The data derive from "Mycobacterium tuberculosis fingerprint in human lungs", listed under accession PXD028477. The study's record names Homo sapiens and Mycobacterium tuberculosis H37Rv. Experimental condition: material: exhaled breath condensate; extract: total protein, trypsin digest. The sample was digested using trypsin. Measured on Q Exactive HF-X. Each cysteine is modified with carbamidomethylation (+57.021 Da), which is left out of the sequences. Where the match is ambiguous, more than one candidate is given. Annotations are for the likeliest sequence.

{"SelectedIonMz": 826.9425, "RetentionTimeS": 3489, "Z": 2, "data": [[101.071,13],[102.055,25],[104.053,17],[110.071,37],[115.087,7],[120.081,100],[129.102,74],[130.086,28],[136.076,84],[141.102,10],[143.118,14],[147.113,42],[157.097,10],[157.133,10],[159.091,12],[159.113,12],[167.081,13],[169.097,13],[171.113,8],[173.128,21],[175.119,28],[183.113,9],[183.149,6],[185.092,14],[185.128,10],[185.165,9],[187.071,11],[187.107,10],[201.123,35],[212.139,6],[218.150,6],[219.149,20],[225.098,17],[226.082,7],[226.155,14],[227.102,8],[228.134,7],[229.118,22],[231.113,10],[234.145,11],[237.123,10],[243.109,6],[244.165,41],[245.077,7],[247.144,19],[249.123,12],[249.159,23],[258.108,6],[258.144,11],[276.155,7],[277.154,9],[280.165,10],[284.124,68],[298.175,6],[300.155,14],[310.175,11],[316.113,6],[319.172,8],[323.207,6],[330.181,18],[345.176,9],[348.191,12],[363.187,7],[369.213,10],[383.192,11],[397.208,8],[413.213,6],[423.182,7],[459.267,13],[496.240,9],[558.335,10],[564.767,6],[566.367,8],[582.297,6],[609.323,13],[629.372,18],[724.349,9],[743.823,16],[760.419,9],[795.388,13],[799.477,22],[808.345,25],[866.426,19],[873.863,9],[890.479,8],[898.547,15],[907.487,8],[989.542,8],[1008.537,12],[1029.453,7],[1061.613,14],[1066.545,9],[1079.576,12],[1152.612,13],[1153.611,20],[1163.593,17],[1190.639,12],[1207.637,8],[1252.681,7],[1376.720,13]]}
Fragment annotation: 136.076: immonium Y, 175.119: y1, 102.055: immonium E, 249.159: a2, 799.477: y7, 629.372: y6, 898.547: y8, 143.118: immonium K(ac), 1061.613: y9, 459.267: y4, 1376.720: y12, 558.335: y5, 277.154: b2
Suggested sequence: YLGEEYVK[+42.0106]AVGNLR, 40%